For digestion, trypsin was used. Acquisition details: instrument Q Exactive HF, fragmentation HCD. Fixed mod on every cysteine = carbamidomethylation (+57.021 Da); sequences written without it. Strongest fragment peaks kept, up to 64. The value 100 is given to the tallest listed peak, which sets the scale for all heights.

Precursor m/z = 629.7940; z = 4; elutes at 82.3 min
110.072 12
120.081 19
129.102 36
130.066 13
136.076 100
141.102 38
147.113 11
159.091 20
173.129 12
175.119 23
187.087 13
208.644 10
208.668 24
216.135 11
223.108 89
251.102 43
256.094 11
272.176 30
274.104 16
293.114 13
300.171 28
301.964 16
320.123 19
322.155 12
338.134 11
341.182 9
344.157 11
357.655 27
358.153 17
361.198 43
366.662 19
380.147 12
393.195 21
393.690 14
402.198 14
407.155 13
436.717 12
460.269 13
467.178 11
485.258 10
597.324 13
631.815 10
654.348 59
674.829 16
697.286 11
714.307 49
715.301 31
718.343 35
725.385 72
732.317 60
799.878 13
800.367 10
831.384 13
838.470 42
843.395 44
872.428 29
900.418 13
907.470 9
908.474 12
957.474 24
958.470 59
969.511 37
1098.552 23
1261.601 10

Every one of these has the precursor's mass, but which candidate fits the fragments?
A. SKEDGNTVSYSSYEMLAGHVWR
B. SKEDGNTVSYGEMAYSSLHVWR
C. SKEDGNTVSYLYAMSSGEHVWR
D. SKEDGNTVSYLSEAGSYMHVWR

Option A.

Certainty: 99%
Ion assignments: 175.119 y1, 361.198 y2, 460.269 y3, 597.324 y4, 654.348 y5, 725.385 y6, 838.470 y7, 969.511 y8, 485.258 y8²⁺, 1098.552 y9, 674.829 y11²⁺, 718.343 y12²⁺, 799.878 y13²⁺, 843.395 y14²⁺, 216.135 b2, 732.317 b7, 366.662 b7²⁺, 831.384 b8, 714.307 b7-H2O, 357.655 b7-H2O²⁺, 358.153 b7-NH3²⁺, 223.108 int(SY-CO), 251.102 int(SY), 293.114 int(YE), 320.123 int(SYS-H2O), 338.134 int(SYS), 380.147 int(SYE), 402.198 int(NTVS), 467.178 int(SSYE), 110.072 immonium H, 136.076 immonium Y, 159.091 immonium W